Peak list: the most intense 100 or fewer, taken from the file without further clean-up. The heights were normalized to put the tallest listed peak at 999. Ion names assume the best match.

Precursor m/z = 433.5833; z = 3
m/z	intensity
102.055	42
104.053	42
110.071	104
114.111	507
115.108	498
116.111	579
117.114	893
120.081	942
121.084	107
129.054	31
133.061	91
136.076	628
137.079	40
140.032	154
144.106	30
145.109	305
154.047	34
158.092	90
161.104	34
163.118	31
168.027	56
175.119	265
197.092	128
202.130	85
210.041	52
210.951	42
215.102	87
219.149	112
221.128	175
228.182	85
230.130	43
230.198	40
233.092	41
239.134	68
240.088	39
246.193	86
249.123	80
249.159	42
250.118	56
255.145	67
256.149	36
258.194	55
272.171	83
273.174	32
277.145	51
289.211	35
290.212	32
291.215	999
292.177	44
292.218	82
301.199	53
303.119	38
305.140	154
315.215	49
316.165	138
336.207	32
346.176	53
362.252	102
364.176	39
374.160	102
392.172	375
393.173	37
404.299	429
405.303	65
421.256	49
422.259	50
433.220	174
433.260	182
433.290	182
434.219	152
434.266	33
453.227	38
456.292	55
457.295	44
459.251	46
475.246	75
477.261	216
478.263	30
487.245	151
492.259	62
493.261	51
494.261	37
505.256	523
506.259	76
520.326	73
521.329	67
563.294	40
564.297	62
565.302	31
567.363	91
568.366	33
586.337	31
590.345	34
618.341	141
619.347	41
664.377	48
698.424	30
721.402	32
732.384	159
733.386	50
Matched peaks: 291.215 -> y(1)+ +K(itraq4), 404.299 -> y(2)+ +L, 567.363 -> y(3)+ +Y, 305.140 -> b(1)+ +(itraq4)-C(cam), 392.172 -> b(2)+ +S, 505.256 -> b(3)+ +I, 618.341 -> b(4)+ +L, 732.384 -> b(5)+ +N, 664.377 -> y(4)-NH3+, 374.160 -> b(2)-H2O+, 487.245 -> b(3)-H2O+, 277.145 -> a(1)+, 364.176 -> a(2)+, 477.261 -> a(3)+, 590.345 -> a(4)+, 136.076 -> imm Y, 145.109 -> intact tag, 114.111 -> reporter ion, 115.108 -> reporter ion, 116.111 -> reporter ion, 117.114 -> reporter ion, 137.079 -> imm Y isotope, 292.218 -> y(1)+ isotope, 393.173 -> b(2)+ isotope, 405.303 -> y(2)+ isotope, 478.263 -> a(3)+ isotope, 506.259 -> b(3)+ isotope, 568.366 -> y(3)+ isotope, 619.347 -> b(4)+ isotope, 733.386 -> b(5)+ isotope
Candidate sequences:
* (itraq4)-C(cam)SILNYLK(itraq4): almost certain, 99%
Mass error: -2.1 ppm; Cleavages seen: 7 of 7; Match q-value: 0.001; Organism: Mus musculus; Measured neutral mass: 1297.728 Da; Order taken from the database: none

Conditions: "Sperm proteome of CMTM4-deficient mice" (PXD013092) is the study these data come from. The biological source of the sample is Mus musculus. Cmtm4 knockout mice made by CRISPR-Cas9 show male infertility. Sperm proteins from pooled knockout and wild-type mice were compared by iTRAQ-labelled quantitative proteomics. Sample conditions: material: sperm; itraq mix: Cmtm4 knockout and wild type. Cleaved with trypsin. For these measurements the instrument was Q Exactive.